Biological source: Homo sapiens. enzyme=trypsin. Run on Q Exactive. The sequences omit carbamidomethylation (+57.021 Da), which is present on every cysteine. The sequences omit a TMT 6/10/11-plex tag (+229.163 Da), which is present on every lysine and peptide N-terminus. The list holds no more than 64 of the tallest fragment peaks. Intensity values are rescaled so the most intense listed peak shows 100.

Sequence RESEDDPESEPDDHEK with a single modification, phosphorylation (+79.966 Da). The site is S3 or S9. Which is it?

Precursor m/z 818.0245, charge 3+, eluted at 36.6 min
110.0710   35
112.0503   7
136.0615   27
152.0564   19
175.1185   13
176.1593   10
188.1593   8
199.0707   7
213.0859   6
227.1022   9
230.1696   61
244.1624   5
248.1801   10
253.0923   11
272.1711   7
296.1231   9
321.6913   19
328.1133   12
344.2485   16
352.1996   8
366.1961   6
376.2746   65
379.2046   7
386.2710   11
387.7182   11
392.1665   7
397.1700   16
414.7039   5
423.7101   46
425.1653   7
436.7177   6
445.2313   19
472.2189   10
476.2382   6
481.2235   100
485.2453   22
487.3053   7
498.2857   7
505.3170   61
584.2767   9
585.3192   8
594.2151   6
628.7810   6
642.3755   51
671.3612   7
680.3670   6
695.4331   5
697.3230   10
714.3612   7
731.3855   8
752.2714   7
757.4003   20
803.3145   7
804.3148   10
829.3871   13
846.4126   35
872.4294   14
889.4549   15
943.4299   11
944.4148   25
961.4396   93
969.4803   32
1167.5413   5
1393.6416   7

Site: S9. Peptide: RESEDDPES[Phospho]EPDDHEK. Compatible with b_5(2+) at 423.7101, b_6(2+) at 481.2235 and b_6 at 961.4396: S9. Not compatible: S3.

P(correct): 0.99
Peak assignments:
  110.0710 imm(H)
  213.0859 DP internal
  227.1022 PE internal
  230.1696 whole tag
  253.0923 DH internal
  321.6913 y_3(2+)
  328.1133 DDP internal
  366.1961 b_4(2+)
  376.2746 y_1
  379.2046 y_4(2+)
  386.2710 b_1
  414.7039 b_5-H2O(2+)
  423.7101 b_5(2+)
  436.7177 y_5(2+)
  472.2189 b_6-H2O(2+)
  476.2382 y_6-H2O(2+)
  481.2235 b_6(2+)
  485.2453 y_6(2+)
  487.3053 y_2-H2O
  498.2857 b_2-NH3
  505.3170 y_2
  584.2767 y_8-H3PO4(2+)
  585.3192 b_3-NH3
  594.2151 PDDHE internal
  628.7810 b_9-H3PO4(2+)
  642.3755 y_3
  697.3230 y_10-H3PO4(2+)
  714.3612 b_4-NH3
  731.3855 b_4
  757.4003 y_4
  829.3871 b_5-NH3
  846.4126 b_5
  872.4294 y_5
  943.4299 b_6-H2O
  944.4148 b_6-NH3
  961.4396 b_6
  969.4803 y_6
  1167.5413 y_8-H3PO4
  1393.6416 y_10-H3PO4